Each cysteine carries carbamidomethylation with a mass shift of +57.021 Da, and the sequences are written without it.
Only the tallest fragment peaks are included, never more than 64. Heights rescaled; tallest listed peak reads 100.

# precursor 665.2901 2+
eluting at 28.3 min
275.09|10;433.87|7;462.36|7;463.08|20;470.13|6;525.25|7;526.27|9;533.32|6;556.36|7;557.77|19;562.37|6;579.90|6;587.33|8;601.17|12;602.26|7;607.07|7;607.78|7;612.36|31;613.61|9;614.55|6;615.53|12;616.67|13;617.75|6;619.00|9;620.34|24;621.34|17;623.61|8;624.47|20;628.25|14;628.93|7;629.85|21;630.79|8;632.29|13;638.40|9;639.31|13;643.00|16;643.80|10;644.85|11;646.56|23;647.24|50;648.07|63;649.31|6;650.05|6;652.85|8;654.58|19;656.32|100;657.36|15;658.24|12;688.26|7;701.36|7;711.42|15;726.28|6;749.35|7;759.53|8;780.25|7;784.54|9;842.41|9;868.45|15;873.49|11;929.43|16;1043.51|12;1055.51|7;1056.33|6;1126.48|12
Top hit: QYCEESASLSR [99%]
Modified residues: only the fixed ones | Molecular formula: C53H84N16O22S | Calculated monoisotopic mass: 1328.5667 Da | Share of listed intensity explained: 21% | Backbone bonds with an ion: 5 of 10 | Stretches of unproven order: Y2-E4, S8-R11
Assigned peaks: 462.36: y4, 533.32: y5, 620.34: y6, 749.35: y7, 601.17: y10^2, 868.45: b7, 275.09: b2-NH3, 780.25: b6-NH3, 656.32: precursor-H2O^2

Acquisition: The protease used was trypsin. Peptide fragmentation: CID. Fragment masses are of low resolution, good to about 0.5 m/z.